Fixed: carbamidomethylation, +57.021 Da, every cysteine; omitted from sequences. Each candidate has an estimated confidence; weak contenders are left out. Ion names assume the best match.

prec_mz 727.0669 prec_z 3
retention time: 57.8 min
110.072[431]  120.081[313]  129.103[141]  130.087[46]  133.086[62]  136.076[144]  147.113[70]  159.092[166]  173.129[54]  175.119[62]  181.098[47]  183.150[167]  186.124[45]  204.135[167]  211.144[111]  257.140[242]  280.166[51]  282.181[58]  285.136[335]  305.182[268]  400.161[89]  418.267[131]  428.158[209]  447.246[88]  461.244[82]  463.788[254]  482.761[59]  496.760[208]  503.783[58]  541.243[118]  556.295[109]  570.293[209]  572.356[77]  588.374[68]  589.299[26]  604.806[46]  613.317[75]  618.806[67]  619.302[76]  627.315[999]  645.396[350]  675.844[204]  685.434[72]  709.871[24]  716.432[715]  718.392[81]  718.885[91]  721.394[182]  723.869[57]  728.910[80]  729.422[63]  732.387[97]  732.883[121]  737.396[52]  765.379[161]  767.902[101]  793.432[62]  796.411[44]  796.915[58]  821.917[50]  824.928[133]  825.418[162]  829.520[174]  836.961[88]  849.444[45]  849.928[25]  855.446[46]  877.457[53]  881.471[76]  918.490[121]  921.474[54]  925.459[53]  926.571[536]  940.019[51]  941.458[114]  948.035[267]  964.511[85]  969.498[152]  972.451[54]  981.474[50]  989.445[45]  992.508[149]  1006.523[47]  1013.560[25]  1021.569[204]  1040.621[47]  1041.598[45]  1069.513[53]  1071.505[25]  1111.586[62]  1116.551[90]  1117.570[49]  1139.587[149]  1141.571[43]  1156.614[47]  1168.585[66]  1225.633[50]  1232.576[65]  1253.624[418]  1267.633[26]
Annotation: 110.072 is H immonium, 120.081 is F immonium, 129.103 is y1-H2O, 130.087 is y1-NH3, 136.076 is Y immonium, 147.113 is y1, 183.150 is internal-PL-CO, 186.124 is y2-H2O, 204.135 is y2, 211.144 is internal-PL, 257.140 is a2, 282.181 is internal-PLA, 285.136 is b2, 305.182 is y3, 418.267 is y4, 461.244 is b7^2+, 463.788 is y10^2+, 496.760 is b8^2+, 570.293 is b9^2+, 588.374 is y6, 618.806 is b10-NH3^2+, 619.302 is b10-NH3^2+ isotope, 627.315 is b10^2+, 645.396 is y7, 675.844 is b11^2+, 716.432 is y8, 721.394 is precursor-NH3^3+, 723.869 is b12-NH3^2+, 732.387 is b12^2+, 732.883 is b12^2+ isotope, 767.902 is b13^2+, 796.411 is b14^2+, 796.915 is b14^2+ isotope, 824.928 is b15^2+, 829.520 is y9, 881.471 is b16^2+, 921.474 is b7, 926.571 is y10, 948.035 is y18^2+, 992.508 is b8, 1021.569 is y19^2+, 1040.621 is y11, 1111.586 is a9, 1139.587 is b9, 1225.633 is a10, 1253.624 is b10
Best hit: HFGLRFYAFNPLAGGLLTGK
Conf.: 0.99
Mods: none
Calculated monoisotopic mass: 2178.1738 Da
Precursor mass error: +2.3 ppm
Intensity explained: 70%
Backbone bonds with an ion: 15 of 19
Protein: Aldo-keto reductase family 7 member A3 (AKR7A3, O95154)
Location: 189-208
Measured neutral mass: 2178.179 Da
Stretches of unproven order: G3-Y7

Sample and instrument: Sample origin: Homo sapiens. Proteolysis: trypsin. The technique used to fragment the peptides was HCD.